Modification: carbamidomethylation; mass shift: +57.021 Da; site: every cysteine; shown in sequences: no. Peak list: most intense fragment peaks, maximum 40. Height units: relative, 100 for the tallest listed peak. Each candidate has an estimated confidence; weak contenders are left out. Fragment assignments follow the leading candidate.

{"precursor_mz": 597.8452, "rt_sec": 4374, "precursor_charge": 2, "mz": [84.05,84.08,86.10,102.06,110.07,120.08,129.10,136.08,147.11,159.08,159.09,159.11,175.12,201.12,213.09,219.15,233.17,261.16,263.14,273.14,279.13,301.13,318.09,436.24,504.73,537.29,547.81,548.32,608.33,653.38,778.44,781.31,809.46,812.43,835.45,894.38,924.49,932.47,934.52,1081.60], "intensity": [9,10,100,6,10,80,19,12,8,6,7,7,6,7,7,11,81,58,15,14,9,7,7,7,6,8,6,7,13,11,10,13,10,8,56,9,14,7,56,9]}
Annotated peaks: 147.11 y1 | 436.24 y4 | 537.29 y5 | 608.33 y6 | 778.44 y8 | 835.45 y9 | 934.52 y10 | 1081.60 y11 | 261.16 b2 | 129.10 y1-H2O | 233.17 a2 | 84.08 imm. K-NH3 | 86.10 imm. L/I | 120.08 imm. F
Proposed peptide: IFVGGLATSTTK - 0.99
Modifications: none
Molecular formula: C54H91N13O17
Calculated mass: 1193.6656 Da
Mass error: +8.6 ppm
Share of listed intensity explained: 69%
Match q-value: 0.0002
Species: Nematostella vectensis
Neutral mass: 1193.676 Da

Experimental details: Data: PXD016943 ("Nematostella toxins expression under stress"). Sample origin: Nematostella vectensis. Three female polyps per tube frozen in liquid nitrogen, lysed in 8 M urea/400 mM ammonium bicarbonate, centrifuged, BCA assay; 10 µg protein analysed by LC-MS/MS on Q Exactive Plus, label-free quantification, technical triplicates. The sample was digested using trypsin. Fragmented by HCD.